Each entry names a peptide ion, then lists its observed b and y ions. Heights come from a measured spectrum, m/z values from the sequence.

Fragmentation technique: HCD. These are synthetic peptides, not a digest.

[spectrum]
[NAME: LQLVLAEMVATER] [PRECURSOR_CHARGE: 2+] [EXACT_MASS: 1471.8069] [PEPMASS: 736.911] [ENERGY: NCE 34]
m/z | Relative intensity [%] | Annotation
175.119 | 17 | y1
242.150 | 100 | b2
304.162 | 2 | y2
355.234 | 47 | b3
405.209 | 6 | y3
454.302 | 9 | b4
476.246 | 11 | y4
575.315 | 10 | y5
706.355 | 21 | y6
835.398 | 32 | y7
906.435 | 70 | y8
1019.519 | 89 | y9
1118.587 | 51 | y10
1231.672 | 68 | y11
1359.730 | 1 | y12

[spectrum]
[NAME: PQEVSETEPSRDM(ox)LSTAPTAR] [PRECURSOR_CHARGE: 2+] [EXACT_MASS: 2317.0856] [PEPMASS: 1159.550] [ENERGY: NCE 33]
m/z | Relative intensity [%] | Annotation
175.119 | 71 | y1
226.119 | 45 | b2
246.156 | 16 | y2
355.161 | 58 | b3
444.257 | 43 | y4
454.230 | 57 | b4
515.294 | 36 | y5
616.341 | 14 | y6
709.856 | 86 | y13^2+
824.902 | 60 | y15^2+
963.493 | 59 | y9
982.473 | 60 | y18^2+
1355.607 | 100 | b12

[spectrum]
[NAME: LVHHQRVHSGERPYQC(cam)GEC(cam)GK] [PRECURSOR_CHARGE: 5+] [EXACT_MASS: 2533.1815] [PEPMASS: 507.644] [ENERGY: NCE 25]
m/z | Relative intensity [%] | Annotation
204.134 | 6 | y2
213.160 | 20 | b2
336.526 | 9 | b8^3+
350.219 | 8 | b3
355.633 | 14 | y6^2+
364.165 | 32 | y3
365.537 | 7 | b9^3+
479.592 | 5 | b12^3+
493.208 | 28 | y4
509.882 | 10 | y13^3+
550.229 | 74 | y5
566.297 | 26 | b14^3+
608.984 | 100 | b15^3+
615.336 | 19 | b5
662.327 | 16 | b16^3+
681.334 | 25 | b17^3+
683.311 | 5 | y17^3+
692.293 | 6 | y11^2+
710.260 | 41 | y6
720.803 | 9 | y12^2+
724.349 | 16 | b18^3+
728.997 | 16 | y18^3+
764.319 | 10 | y13^2+

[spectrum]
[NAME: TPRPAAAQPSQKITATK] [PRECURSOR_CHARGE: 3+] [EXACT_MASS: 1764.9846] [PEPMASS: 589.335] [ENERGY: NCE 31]
m/z | Relative intensity [%] | Annotation
147.113 | 21 | y1
199.108 | 1 | b2
248.160 | 14 | y2
262.153 | 2 | b5^2+
297.672 | 11 | b6^2+
319.198 | 12 | y3
331.216 | 1 | y6^2+
333.190 | 30 | b7^2+
355.209 | 7 | b3
395.245 | 1 | y7^2+
397.219 | 27 | b8^2+
420.245 | 15 | y4
438.761 | 5 | y8^2+
445.746 | 2 | b9^2+
487.287 | 78 | y9^2+
489.262 | 2 | b10^2+
523.299 | 9 | b5
533.329 | 17 | y5
551.317 | 3 | y10^2+
553.291 | 1 | b11^2+
586.835 | 1 | y11^2+
594.336 | 58 | b6
617.339 | 2 | b12^2+
622.354 | 3 | y12^2+
661.424 | 15 | y6
665.373 | 100 | b7
673.881 | 5 | b13^2+
706.399 | 3 | y14^2+
724.404 | 4 | b14^2+
759.923 | 4 | b15^2+
789.483 | 12 | y7
793.432 | 80 | b8
810.447 | 5 | b16^2+
876.515 | 16 | y8
973.568 | 81 | y9
977.516 | 3 | b10
1101.626 | 1 | y10
1105.575 | 5 | b11

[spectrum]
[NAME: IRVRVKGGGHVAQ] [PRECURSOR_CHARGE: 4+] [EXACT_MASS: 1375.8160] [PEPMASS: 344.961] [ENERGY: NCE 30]
m/z | Relative intensity [%] | Annotation
147.076 | 8 | y1
218.114 | 1 | y2
263.185 | 2 | b4^2+
270.192 | 1 | b2
270.520 | 1 | b7^3+
354.221 | 77 | b10^3+
376.766 | 1 | b6^2+
387.244 | 9 | b11^3+
410.923 | 3 | b12^3+
462.299 | 5 | b9^2+
530.828 | 100 | b10^2+
580.362 | 2 | b11^2+
615.881 | 1 | b12^2+
624.430 | 1 | b5
923.590 | 1 | b9

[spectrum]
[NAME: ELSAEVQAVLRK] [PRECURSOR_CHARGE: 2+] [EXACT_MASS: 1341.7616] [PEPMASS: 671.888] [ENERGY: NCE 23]
m/z | Relative intensity [%] | Annotation
147.113 | 7 | y1
243.134 | 23 | b2
303.214 | 15 | y2
330.166 | 10 | b3
401.203 | 8 | b4
416.298 | 16 | y3
471.790 | 4 | y8^2+
507.309 | 15 | y9^2+
515.366 | 17 | y4
530.246 | 20 | b5
550.825 | 100 | y10^2+
586.404 | 33 | y5
598.835 | 22 | b11^2+
607.367 | 28 | y11^2+
629.314 | 13 | b6
714.462 | 62 | y6
757.373 | 5 | b7
813.531 | 47 | y7
828.410 | 4 | b8
927.478 | 7 | b9
942.573 | 31 | y8
1013.610 | 20 | y9
1100.642 | 49 | y10
1196.663 | 12 | b11

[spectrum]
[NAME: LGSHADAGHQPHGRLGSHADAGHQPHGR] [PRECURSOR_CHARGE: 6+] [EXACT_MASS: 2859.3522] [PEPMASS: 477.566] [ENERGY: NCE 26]
m/z | Relative intensity [%] | Annotation
171.113 | 8 | b2
232.140 | 4 | y2
233.630 | 22 | y4^2+
349.169 | 13 | y10^3+
366.188 | 6 | y6^2+
369.199 | 7 | y3
394.699 | 6 | y7^2+
395.204 | 5 | b4
423.696 | 10 | b9^2+
430.218 | 26 | y8^2+
466.252 | 100 | y4
474.564 | 41 | b14^3+
487.726 | 49 | b10^2+
487.731 | 49 | y9^2+
523.250 | 12 | y10^2+
551.609 | 5 | y16^3+
581.268 | 23 | b6
594.311 | 7 | y5
597.295 | 8 | y17^3+
605.963 | 14 | b18^3+
629.642 | 36 | b19^3+
629.646 | 36 | y18^3+
709.326 | 13 | b8
710.671 | 14 | b22^3+
711.343 | 14 | b14^2+

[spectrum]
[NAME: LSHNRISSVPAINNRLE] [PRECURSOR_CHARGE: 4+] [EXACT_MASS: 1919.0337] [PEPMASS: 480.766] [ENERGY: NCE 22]
m/z | Relative intensity [%] | Annotation
148.060 | 38 | y1
201.123 | 2 | b2
261.145 | 5 | y2
323.169 | 6 | y5^2+
364.537 | 3 | b10^3+
379.711 | 5 | y6^2+
417.246 | 2 | y3
448.241 | 4 | b8^2+
497.775 | 38 | b9^2+
531.289 | 13 | y4
546.301 | 10 | b10^2+
553.973 | 6 | b15^3+
581.820 | 100 | b11^2+
591.667 | 11 | b16^3+
638.362 | 10 | b12^2+
645.331 | 42 | y5
758.416 | 4 | y6
994.543 | 4 | b9

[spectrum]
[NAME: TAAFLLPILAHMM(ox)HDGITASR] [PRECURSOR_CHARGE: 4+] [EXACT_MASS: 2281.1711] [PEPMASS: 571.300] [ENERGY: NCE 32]
m/z | Relative intensity [%] | Annotation
173.092 | 55 | b2
175.119 | 4 | y1
244.129 | 22 | b3
391.198 | 4 | b4
428.717 | 2 | y8^2+
434.236 | 10 | y4
485.899 | 2 | y13^3+
502.235 | 2 | y9^2+
504.282 | 2 | b5
523.594 | 1 | y14^3+
547.320 | 1 | y5
555.945 | 56 | y15^3+
567.755 | 3 | y10^2+
593.640 | 9 | y16^3+
636.285 | 13 | y11^2+
671.803 | 15 | y12^2+
714.419 | 1 | b7
719.368 | 7 | y7
728.345 | 27 | y13^2+
782.412 | 1 | b14^2+
784.887 | 10 | y14^2+
833.414 | 100 | y15^2+
856.427 | 5 | y8
889.956 | 14 | y16^2+
946.498 | 5 | y17^2+
1003.463 | 3 | y9
1134.503 | 4 | y10
1271.562 | 3 | y11

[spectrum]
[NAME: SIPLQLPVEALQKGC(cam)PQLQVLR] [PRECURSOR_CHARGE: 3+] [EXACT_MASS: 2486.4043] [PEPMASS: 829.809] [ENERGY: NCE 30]
m/z | Relative intensity [%] | Annotation
175.119 | 5 | y1
201.123 | 7 | b2
288.203 | 2 | y2
298.176 | 2 | b3
387.271 | 2 | y3
411.260 | 1 | b4
427.266 | 2 | y7^2+
515.330 | 2 | y4
539.319 | 1 | b5
599.840 | 2 | y10^2+
628.414 | 1 | y5
663.869 | 2 | y11^2+
720.411 | 3 | y12^2+
755.930 | 7 | y13^2+
820.451 | 7 | y14^2+
853.525 | 14 | y7
869.985 | 2 | y15^2+
918.512 | 100 | y16^2+
975.054 | 32 | y17^2+
1013.556 | 4 | y8
1039.083 | 25 | y18^2+
1070.578 | 17 | y9
1095.625 | 7 | y19^2+
1144.151 | 21 | y20^2+
1198.672 | 6 | y10
1326.731 | 4 | y11
1439.815 | 2 | y12
1510.852 | 1 | y13

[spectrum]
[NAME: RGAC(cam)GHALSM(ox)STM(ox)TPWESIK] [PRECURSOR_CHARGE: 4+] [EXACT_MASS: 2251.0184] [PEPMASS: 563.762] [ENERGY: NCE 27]
m/z | Relative intensity [%] | Annotation
147.113 | 27 | y1
320.143 | 14 | b6^2+
347.229 | 11 | y3
353.160 | 8 | b10^3+
355.661 | 12 | b7^2+
380.205 | 43 | y6^2+
412.203 | 12 | b8^2+
430.729 | 9 | y7^2+
455.719 | 13 | b9^2+
498.548 | 9 | b14^3+
529.237 | 50 | b10^2+
554.771 | 42 | y9^2+
572.753 | 24 | b11^2+
623.277 | 12 | b12^2+
662.351 | 10 | y5
696.794 | 12 | b13^2+
759.404 | 100 | y6
823.399 | 14 | b8
860.451 | 31 | y7
1007.487 | 27 | y8